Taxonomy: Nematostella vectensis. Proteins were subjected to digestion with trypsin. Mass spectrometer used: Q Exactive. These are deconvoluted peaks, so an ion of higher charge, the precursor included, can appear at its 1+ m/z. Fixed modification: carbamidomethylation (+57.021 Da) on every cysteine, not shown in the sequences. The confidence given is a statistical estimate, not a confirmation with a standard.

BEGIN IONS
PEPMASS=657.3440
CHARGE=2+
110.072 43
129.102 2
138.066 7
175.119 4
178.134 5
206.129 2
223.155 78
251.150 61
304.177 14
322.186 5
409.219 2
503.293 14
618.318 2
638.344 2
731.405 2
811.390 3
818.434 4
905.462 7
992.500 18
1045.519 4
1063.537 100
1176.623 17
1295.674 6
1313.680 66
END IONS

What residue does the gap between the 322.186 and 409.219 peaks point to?
Taking the difference yields 87.033, in agreement with serine (S), residue mass 87.032.

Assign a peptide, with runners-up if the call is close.
* HIASSSLDTNIR [0.99]

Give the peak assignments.
Imm-H (110.072), y1 (175.119), a2 (223.155), b2 (251.150), b3-H2O (304.177), b3 (322.186), b4 (409.219), y4 (503.293), y5 (618.318), y6 (731.405), b8 (811.390), y7 (818.434), y8 (905.462), y9 (992.500), y10-H2O (1045.519), y10 (1063.537), y11 (1176.623), precursor (1313.680)

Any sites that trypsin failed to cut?
No missed cleavages.

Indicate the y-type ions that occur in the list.
y1, y4, y5, y6, y7, y8, y9, y10 and y11.